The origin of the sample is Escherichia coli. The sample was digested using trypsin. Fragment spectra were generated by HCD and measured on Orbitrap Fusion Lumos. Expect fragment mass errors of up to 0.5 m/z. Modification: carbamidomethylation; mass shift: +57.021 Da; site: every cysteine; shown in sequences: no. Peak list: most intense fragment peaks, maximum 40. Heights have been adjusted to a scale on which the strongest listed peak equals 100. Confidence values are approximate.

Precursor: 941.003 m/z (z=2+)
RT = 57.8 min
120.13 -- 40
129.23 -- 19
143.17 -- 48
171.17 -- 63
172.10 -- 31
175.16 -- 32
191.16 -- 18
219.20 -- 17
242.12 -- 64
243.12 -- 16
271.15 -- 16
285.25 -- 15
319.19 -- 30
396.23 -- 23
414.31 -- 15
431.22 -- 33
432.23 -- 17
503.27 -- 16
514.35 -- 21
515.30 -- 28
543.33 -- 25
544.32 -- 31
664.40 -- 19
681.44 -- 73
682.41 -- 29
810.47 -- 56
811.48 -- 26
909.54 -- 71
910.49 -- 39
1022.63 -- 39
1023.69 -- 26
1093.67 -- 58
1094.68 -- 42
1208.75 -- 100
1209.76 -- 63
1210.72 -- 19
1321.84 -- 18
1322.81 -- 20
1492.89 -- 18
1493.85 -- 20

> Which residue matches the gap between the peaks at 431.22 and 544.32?
The interval measures 113.10 and matches leucine or isoleucine (L/I), residue mass 113.08.

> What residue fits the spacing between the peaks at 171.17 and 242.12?
The step is 70.95; alanine (A) has residue mass 71.04 and matches it.

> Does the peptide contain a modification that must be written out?
None to report.

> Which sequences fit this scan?
GIAFGNIDAIVEHIQQR (high)

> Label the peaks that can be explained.
120.13 is imm(F), 143.17 is a2, 171.17 is b2, 175.16 is y1, 242.12 is b3, 285.25 is y2-H2O, 414.31 is y3-NH3, 431.22 is y3, 543.33 is b6-NH3, 544.32 is y4, 664.40 is y5-NH3, 681.44 is y5, 682.41 is y5 iso1, 810.47 is y6, 811.48 is y6 iso1, 909.54 is y7, 910.49 is y7 iso1, 1022.63 is y8, 1023.69 is y8 iso1, 1093.67 is y9, 1094.68 is y9 iso1, 1208.75 is y10, 1209.76 is y10 iso1, 1321.84 is y11, 1492.89 is y13, 1493.85 is y13 iso1

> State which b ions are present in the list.
b2 and b3.

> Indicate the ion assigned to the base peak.
The peak at m/z 1208.75 is y10: the last 10 residues (DAIVEHIQQR), charge 1+.